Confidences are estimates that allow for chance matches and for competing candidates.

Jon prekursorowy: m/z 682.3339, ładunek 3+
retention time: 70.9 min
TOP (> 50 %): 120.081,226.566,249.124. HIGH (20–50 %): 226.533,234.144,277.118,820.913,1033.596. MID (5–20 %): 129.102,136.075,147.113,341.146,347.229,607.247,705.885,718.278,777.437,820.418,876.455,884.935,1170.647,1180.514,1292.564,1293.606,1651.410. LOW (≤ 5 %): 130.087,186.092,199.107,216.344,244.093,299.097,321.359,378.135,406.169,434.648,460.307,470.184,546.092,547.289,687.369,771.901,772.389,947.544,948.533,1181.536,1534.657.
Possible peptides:
1. FEEPDQEHPEFSLILSK, 99%
Modifications: none | Chemical formula: C93H137N21O31 | Mass error: +0.5 ppm | Bond coverage: 9 of 16 | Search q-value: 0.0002 | From protein: ubiquitinyl hydrolase 1 (FOMPIDRAFT_1021193, S8G7M1) | Measured neutral mass: 2043.980 Da | Stretches of unproven order: F1-E2, D5-E7, P9-L13
Identified fragments: F immonium (120.081); y1-18 (129.102); y1-17 (130.087); y1 (147.113); y2 (234.144); int(DQ) (244.093); a2 (249.124); b2 (277.118); int(PDQ) (341.146); y3 (347.229); b3 (406.169); y4 (460.307); int(EPDQ) (470.184); int(PDQEH) (607.247); int(PEFSLI) (687.369); y13^2+ (771.901); y14^2+ (820.418); y14^2+ isotope (820.913); y15^2+ (884.935); y9 (1033.596); y10 (1170.647)

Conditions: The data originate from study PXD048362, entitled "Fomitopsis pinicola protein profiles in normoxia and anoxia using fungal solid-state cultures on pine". The sample is from Fomitopsis pinicola. Proteolysis: trypsin. MS used: Orbitrap Exploris 480.